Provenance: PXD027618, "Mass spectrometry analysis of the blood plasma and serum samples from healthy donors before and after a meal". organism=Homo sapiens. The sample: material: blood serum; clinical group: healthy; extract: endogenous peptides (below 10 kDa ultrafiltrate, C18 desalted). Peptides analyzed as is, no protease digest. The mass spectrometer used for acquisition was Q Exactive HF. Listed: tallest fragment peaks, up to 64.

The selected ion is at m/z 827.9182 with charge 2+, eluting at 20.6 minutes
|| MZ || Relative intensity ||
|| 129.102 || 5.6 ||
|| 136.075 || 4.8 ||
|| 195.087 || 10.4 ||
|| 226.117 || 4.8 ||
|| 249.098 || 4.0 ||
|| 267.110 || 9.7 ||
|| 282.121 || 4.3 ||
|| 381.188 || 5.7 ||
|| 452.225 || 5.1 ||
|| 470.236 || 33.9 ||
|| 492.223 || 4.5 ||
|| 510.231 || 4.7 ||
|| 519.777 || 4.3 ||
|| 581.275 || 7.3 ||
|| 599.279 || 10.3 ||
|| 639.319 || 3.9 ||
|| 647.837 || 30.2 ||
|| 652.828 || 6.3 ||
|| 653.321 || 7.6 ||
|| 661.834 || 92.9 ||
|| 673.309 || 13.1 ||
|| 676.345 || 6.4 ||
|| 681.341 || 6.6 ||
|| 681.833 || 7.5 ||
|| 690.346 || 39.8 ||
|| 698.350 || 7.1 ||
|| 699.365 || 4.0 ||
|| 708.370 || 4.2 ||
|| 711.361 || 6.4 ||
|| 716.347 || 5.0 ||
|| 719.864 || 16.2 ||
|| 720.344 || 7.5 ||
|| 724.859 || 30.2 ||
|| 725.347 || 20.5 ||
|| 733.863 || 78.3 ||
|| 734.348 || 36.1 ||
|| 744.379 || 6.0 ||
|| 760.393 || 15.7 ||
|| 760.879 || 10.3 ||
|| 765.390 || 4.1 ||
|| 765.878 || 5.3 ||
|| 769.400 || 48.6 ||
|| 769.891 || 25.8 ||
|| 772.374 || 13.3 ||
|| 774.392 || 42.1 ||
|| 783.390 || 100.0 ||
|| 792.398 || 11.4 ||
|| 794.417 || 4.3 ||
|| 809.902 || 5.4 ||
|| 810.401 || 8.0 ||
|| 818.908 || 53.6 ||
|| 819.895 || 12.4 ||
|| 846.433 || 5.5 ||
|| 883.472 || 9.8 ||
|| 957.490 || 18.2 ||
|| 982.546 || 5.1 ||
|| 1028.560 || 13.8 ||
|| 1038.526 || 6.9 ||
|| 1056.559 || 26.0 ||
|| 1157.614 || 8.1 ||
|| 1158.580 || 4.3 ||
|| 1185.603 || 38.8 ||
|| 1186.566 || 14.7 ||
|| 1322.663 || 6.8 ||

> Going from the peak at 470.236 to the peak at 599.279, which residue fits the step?
The gap amounts to 129.043; the matching residue is glutamate (E) at residue mass 129.043.

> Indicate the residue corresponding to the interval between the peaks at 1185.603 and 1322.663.
The interval measures 137.060 and matches histidine (H), residue mass 137.059.

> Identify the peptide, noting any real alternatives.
{"[Gln->pyro-Glu]-QQYNRVGKVEHGSVA": "very strong"}

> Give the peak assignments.
| m/z | ion |
|---|---|
| 136.075 | imm. Y |
| 195.087 | int(HG) |
| 249.098 | int(EH-H2O) |
| 267.110 | int(EH) |
| 282.121 | int(HGS) |
| 381.188 | int(HGSV) |
| 452.225 | y5-H2O |
| 470.236 | y5 |
| 519.777 | b9-H2O++ |
| 599.279 | y6 |
| 652.828 | b11-H2O++ |
| 653.321 | b11-NH3++ |
| 661.834 | b11++ |
| 673.309 | b5 |
| 681.341 | b12-H2O++ |
| 681.833 | b12-NH3++ |
| 690.346 | b12++ |
| 698.350 | y7 |
| 699.365 | y13-H2O++ |
| 708.370 | y13++ |
| 724.859 | b13-H2O++ |
| 725.347 | b13-NH3++ |
| 733.863 | b13++ |
| 744.379 | a6 |
| 772.374 | b6 |
| 774.392 | b14-H2O++ |
| 783.390 | b14++ |
| 818.908 | prec-H2O++ |
| 883.472 | y9 |
| 957.490 | b8 |
| 1028.560 | a9 |
| 1056.559 | b9 |
| 1157.614 | a10 |
| 1185.603 | b10 |
| 1322.663 | b11 |

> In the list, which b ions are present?
b5, b6, b8, b9, b10, b11, b12, b13 and b14.

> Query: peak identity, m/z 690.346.
The ion observed at m/z 690.346 is b12++. It represents the first 12 residues (QQYNRVGKVEHG), charge 2+.

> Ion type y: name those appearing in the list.
y5, y6, y7, y9 and y13.

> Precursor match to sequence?
Computed m/z 827.9184, giving -0.3 ppm error.